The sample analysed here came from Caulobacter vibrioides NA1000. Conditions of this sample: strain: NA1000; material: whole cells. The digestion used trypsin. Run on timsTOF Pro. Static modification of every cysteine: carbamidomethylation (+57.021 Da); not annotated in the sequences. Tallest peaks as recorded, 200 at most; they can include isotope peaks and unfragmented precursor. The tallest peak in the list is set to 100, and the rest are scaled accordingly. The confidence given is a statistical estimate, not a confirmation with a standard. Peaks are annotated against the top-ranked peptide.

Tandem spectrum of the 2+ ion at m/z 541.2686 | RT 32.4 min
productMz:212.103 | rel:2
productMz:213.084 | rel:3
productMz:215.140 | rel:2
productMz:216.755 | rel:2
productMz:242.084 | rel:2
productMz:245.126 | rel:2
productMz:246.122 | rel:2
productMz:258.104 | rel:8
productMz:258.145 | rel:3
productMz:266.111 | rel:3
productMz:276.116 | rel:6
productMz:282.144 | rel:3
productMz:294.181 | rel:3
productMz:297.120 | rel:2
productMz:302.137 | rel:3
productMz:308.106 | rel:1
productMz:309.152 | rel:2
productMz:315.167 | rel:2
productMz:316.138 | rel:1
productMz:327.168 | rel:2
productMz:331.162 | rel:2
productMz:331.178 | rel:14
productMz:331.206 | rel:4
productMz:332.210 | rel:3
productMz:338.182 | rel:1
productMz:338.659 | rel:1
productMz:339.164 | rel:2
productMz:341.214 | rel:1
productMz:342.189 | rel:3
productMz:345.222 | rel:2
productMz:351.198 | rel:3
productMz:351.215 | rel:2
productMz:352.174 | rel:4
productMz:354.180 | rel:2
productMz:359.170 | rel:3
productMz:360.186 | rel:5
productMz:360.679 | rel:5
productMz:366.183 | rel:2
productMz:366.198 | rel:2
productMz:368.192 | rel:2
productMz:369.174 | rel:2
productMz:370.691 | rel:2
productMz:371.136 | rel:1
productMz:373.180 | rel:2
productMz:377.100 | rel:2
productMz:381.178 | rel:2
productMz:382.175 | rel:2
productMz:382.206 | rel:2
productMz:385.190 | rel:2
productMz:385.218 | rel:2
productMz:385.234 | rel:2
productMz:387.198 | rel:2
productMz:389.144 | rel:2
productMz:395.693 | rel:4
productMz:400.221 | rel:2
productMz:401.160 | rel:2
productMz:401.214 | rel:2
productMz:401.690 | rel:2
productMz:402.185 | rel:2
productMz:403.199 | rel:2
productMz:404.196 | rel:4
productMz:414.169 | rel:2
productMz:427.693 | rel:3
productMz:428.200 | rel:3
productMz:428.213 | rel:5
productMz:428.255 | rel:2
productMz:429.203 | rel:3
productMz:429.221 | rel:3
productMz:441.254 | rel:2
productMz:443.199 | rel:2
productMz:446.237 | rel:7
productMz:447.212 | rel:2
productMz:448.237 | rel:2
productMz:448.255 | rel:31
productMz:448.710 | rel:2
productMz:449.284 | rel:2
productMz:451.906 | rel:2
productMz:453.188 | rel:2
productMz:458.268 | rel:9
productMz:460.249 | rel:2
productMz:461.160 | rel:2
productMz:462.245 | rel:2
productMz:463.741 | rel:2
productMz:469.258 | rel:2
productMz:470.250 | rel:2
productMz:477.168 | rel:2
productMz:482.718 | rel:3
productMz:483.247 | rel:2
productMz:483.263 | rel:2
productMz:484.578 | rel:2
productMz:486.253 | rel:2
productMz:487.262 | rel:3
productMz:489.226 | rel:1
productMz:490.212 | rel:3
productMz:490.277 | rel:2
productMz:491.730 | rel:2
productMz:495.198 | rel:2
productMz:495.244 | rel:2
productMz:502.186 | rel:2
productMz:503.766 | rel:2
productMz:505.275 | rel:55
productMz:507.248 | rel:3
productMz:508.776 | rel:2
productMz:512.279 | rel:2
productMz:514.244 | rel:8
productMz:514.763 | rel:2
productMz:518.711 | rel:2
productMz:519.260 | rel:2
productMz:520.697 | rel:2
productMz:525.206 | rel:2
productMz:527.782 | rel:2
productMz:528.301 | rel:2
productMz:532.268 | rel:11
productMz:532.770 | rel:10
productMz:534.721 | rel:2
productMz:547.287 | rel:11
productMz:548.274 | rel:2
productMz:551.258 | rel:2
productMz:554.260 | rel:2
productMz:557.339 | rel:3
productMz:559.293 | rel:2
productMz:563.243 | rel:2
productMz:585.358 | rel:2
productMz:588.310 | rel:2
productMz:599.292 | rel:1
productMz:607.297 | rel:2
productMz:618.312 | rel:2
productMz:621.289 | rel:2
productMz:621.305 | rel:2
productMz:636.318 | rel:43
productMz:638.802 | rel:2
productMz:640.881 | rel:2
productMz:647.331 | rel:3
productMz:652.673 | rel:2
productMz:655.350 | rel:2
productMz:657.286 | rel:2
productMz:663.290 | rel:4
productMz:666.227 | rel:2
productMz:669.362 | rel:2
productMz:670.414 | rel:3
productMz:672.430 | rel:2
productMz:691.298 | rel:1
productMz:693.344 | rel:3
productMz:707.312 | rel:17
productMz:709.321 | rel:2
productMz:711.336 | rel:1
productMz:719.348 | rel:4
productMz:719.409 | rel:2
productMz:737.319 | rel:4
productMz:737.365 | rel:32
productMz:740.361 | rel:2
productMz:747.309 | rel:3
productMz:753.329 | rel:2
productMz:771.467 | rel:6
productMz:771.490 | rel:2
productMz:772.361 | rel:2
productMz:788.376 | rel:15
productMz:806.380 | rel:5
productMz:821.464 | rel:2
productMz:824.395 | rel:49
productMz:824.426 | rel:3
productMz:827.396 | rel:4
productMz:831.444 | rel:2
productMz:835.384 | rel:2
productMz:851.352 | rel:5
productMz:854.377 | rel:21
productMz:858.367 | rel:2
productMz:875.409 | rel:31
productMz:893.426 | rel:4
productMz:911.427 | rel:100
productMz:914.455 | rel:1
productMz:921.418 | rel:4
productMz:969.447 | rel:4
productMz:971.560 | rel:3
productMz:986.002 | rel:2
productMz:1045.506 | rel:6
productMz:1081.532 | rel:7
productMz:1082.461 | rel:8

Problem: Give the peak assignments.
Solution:
m/z 212.103: GPG internal
m/z 258.145: b3
m/z 294.181: y2
m/z 327.168: b4-H2O
m/z 351.198: y3
m/z 359.170: GPGF internal
m/z 428.213: b5-H2O
m/z 447.212: y9-H2O++
m/z 448.255: y4
m/z 505.275: y5
m/z 532.268: p-H2O++
m/z 532.770: p-H2O++ isotope
m/z 636.318: y6
m/z 719.348: y7-H2O
m/z 737.365: y7
m/z 806.380: y8-H2O
m/z 824.395: y8
m/z 893.426: y9-H2O
m/z 911.427: y9
m/z 1081.532: p

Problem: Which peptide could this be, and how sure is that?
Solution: GLSSTMGPGFK
P(correct): 0.99